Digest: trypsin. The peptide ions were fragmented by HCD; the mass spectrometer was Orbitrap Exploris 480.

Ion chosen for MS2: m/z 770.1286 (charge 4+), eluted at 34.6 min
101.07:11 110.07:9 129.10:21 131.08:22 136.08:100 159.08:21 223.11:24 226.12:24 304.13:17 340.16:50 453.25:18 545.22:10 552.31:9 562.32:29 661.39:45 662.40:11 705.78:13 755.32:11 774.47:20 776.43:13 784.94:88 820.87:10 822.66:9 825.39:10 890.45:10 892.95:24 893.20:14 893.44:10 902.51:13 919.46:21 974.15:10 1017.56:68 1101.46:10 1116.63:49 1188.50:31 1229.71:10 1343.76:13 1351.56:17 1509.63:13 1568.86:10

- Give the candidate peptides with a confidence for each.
  ASYSM[Oxidation]EPSHFEQVPQNLVDQIVSEKAK (98%)

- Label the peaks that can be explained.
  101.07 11 Q immonium
110.07 9 H immonium
129.10 21 y1-H2O
131.08 22 a2
136.08 100 Y immonium
159.08 21 b2
223.11 24 ?
226.12 24 internal-PQ
304.13 17 b3-H2O
340.16 50 internal-PQN
453.25 18 internal-QVPQ
545.22 10 ?
552.31 9 internal-PQNLV
562.32 29 y5
661.39 45 y6
662.40 11 ?
705.78 13 b12^2
755.32 11 b13^2
774.47 20 y7
776.43 13 y14-NH3^2
784.94 88 y14^2
820.87 10 ?
822.66 9 ?
825.39 10 ?
890.45 10 y23^3
892.95 24 ?
893.20 14 ?
893.44 10 ?
902.51 13 ?
919.46 21 y24^3
974.15 10 ?
1017.56 68 y9
1101.46 10 ?
1116.63 49 y10
1188.50 31 ?
1229.71 10 y11
1343.76 13 y12
1351.56 17 ?
1509.63 13 b13
1568.86 10 y14

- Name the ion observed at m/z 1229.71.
  mz=1229.71; ion=y11; description=the last 11 residues (LVDQIVSEKAK), charge 1+